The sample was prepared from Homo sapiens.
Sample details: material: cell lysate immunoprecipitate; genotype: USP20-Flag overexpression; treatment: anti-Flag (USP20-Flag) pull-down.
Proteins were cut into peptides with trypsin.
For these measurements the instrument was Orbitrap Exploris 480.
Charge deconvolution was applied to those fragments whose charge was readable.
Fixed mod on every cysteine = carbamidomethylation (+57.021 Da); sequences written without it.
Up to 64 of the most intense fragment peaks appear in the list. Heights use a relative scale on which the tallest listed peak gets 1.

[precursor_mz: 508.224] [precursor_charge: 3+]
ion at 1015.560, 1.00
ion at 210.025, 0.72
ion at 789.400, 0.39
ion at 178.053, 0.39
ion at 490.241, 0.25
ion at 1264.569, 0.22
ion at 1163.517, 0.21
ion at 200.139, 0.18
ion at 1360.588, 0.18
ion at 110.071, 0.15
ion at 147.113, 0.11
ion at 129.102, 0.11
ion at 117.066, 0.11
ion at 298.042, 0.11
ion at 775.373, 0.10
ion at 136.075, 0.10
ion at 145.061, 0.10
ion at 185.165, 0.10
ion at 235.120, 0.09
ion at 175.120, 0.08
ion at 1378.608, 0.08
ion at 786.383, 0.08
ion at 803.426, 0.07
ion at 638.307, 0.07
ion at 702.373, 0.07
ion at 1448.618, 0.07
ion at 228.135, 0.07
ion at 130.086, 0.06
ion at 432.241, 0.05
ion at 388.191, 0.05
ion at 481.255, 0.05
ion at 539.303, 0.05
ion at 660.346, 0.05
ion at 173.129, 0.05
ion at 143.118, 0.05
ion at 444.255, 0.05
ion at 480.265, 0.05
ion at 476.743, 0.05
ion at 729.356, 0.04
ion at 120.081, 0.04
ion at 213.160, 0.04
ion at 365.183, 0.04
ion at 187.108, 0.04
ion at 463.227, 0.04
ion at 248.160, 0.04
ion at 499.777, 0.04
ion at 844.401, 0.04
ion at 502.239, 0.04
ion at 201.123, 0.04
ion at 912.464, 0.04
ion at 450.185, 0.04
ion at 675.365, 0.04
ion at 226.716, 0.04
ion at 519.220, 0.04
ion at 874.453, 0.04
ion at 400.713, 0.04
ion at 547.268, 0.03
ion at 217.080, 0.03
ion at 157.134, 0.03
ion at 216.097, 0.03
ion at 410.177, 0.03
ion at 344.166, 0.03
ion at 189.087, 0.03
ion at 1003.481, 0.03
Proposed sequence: GSNTCEVHFENTK
ID confidence: confident
Formula: C62H95N19O24S
Bond coverage: 9 of 12
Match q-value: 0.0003
Source protein: Complex I assembly factor ACAD9, mitochondrial (ACAD9, Q9H845)
Taxon: Homo sapiens
Annotated peaks:
H immonium: 110.071
a2: 117.066
F immonium: 120.081
y1-18: 129.102
y1-17: 130.086
b2: 145.061
y1: 147.113
y2: 248.160
y6(2+): 388.191
y8(2+): 502.239
y5: 638.307
y6: 775.373
y7: 874.453
y8: 1003.481
y9: 1163.517
y10: 1264.569
y11-18: 1360.588
y11: 1378.608
y12-17: 1448.618